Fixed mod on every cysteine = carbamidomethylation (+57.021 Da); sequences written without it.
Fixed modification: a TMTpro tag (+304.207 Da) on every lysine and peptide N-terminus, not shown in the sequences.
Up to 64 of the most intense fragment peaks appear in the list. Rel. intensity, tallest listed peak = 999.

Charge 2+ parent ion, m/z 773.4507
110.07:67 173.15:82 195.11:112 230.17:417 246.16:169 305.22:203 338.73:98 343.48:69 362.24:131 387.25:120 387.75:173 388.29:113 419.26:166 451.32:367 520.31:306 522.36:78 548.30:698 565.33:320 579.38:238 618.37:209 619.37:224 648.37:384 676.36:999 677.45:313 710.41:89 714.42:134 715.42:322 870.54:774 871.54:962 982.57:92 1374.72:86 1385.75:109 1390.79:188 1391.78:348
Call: GGEQPPPGAK (very strong, 99%)
Mods: only the fixed ones
Theoretical neutral mass: 1544.8808 Da
Error: +3.9 ppm
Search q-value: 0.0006
Precursor neutral mass: 1544.887 Da
Assigned peaks:
451.32: y1 +K
522.36: y2 +A
579.38: y3 +G
387.25: y5^2 +PP
870.54: y6 +P
362.24: b1 +G
419.26: b2 +G
548.30: b3 +E
676.36: b4 +Q
520.31: a3
648.37: a4
195.11: internal-PP
305.22: intact tag

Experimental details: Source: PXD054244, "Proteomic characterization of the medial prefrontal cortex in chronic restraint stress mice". The sample was obtained from Mus musculus. Digestion protease: trypsin. Mass spectrometer: Orbitrap Fusion Lumos.